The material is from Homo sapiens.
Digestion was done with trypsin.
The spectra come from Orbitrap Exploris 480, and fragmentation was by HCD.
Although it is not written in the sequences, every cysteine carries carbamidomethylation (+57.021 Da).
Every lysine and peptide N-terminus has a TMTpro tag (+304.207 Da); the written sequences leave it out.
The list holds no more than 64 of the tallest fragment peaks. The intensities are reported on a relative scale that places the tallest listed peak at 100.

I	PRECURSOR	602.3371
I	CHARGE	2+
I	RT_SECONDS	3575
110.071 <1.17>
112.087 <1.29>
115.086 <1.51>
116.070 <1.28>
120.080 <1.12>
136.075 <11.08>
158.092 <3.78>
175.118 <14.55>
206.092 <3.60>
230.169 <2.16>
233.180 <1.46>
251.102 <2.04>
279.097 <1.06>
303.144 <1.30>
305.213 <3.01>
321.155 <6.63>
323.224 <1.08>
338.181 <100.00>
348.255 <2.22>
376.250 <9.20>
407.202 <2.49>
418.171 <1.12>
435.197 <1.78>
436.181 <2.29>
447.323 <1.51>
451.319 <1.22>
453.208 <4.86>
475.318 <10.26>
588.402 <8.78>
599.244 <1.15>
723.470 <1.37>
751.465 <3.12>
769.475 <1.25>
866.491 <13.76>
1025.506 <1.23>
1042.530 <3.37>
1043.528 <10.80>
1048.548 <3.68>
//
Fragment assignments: 112.09 imm R-17 | 136.08 imm Y | 158.09 y1-17 | 175.12 y1 | 251.10 internal YN[Deamidated]-28 | 279.10 internal YN[Deamidated] | 305.21 intact tag | 321.16 y2-17 | 338.18 y2 | 348.26 a1 | 376.25 b1 | 435.20 y3-18 | 436.18 y3-17 | 447.32 a2 | 453.21 y3 | 475.32 b2 | 588.40 b3 | 599.24 y4-17 | 723.47 a4 | 751.47 b4 | 866.49 b5
Suggested sequence: AVLYN[Deamidated]YR
Reliability: high, 99%
Mods: deamidation on N5
Formula: C50[13C]7H87N11[15N]2O15
Theoretical neutral mass: 1202.6620 Da
Mass error: -2.0 ppm
Share of listed intensity explained: 84%
Cleavages seen: 6 of 6
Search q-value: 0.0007
Protein: Complement C3 (C3, P01024)
Species: Homo sapiens
Precursor neutral mass: 1202.660 Da